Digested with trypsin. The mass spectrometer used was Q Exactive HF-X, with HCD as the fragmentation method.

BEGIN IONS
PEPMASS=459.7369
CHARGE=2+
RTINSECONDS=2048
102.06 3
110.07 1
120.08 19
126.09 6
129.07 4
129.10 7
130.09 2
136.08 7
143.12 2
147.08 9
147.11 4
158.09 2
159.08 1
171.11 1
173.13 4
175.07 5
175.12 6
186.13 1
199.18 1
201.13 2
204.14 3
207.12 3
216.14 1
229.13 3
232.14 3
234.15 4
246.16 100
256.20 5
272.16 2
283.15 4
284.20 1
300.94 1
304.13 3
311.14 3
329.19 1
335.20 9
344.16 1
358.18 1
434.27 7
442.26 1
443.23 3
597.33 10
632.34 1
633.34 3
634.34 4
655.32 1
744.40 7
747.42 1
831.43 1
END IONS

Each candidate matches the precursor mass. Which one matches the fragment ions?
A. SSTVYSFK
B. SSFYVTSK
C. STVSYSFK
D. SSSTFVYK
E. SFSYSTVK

Answer: B
Matched b and y ions by option: 4 for A, 8 for B, 2 for C, 5 for D and 4 for E.

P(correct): 0.99
Matched peaks: 120.08 imm F; 129.10 y1-H2O; 130.09 y1-NH3; 136.08 imm Y; 147.08 a2; 147.11 y1; 175.07 b2; 216.14 y2-H2O; 234.15 y2; 304.13 b3-H2O; 335.20 y3; 434.27 y4; 597.33 y5; 744.40 y6; 831.43 y7